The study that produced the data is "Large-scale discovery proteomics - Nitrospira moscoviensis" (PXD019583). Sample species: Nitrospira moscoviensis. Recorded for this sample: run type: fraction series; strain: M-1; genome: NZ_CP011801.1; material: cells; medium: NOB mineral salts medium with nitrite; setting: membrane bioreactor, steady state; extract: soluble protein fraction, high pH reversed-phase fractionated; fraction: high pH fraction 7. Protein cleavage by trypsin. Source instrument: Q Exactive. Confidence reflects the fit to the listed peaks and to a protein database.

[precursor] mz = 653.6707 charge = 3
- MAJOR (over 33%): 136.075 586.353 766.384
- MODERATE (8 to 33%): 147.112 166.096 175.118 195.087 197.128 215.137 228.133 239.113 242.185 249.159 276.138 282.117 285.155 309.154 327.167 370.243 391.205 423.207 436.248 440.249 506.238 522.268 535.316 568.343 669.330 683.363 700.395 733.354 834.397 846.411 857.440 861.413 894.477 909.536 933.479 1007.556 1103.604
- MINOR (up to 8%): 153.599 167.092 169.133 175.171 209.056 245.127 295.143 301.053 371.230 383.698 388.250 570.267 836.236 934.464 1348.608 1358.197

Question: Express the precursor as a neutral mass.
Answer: Using (m/z − 1.00728) × 3, the mass is 1957.990 Da.

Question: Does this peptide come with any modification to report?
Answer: Yes. Present: oxidation on M1.

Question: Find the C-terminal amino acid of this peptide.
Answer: Lysine, i.e. K.

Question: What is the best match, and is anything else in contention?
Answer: M[Oxidation]KFFLYADNLNPTQLK, 99%

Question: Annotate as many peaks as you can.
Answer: 147.112: y1, 388.250: y3, 586.353: y5, 700.395: y6, 276.138: b2, 423.207: b3, 570.267: b4, 683.363: b5, 846.411: b6, 242.185: y2-18, 370.243: y3-18, 371.230: y3-17, 568.343: y5-18, 309.154: int(PTQ-18), 327.167: int(PTQ), 440.249: int(PTQL), 136.075: imm(Y)
Probable co-eluting peptide: ELGHSINTVLKPFFAER [z=3] - 175.118: y1, 522.268: y4, 669.330: y5, 766.384: y6, 894.477: y7, 1007.556: y8